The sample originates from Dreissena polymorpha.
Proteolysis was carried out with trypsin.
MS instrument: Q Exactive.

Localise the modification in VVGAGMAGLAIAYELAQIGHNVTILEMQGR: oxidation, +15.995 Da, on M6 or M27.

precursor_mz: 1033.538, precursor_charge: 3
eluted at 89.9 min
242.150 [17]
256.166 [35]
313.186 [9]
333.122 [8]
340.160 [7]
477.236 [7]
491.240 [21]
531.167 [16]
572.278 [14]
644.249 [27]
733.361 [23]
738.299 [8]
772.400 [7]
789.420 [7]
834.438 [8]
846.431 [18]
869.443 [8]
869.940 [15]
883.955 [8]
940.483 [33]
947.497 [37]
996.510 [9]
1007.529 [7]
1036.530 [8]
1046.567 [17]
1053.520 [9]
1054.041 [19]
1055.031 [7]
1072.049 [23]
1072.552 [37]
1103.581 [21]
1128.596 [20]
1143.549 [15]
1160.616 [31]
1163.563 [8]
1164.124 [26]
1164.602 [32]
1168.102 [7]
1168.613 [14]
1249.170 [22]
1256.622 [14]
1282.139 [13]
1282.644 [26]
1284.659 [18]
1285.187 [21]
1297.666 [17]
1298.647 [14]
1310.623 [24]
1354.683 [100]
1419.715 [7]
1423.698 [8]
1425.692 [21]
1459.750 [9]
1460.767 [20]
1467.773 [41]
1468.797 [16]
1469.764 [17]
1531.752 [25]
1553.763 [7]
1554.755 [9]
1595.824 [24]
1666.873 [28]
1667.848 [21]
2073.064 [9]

ion(s): y8 at 947.497, y12 at 1354.683 and y13 at 1467.773 | fits: M6 | does not fit: M27. The modification is assigned to M6: VVGAGM[+15.9949]AGLAIAYELAQIGHNVTILEMQGR.

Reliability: 99%
What each peak is:
* 242.150 = internal-QI
* 256.166 = b3
* 313.186 = internal-LAQ
* 333.122 = internal-GAGM[+15.9949]
* 477.236 = internal-IAYE
* 491.240 = y4
* 733.361 = y6
* 772.400 = b9
* 789.420 = y14-18(2+)
* 947.497 = y8
* 1036.530 = y18(2+)
* 1046.567 = y9
* 1072.049 = y19(2+)
* 1072.552 = y19(2+) iso1
* 1128.596 = y20(2+)
* 1160.616 = y10
* 1164.124 = y21(2+)
* 1249.170 = y23(2+)
* 1297.666 = y11
* 1354.683 = y12
* 1467.773 = y13
* 1595.824 = y14
* 1666.873 = y15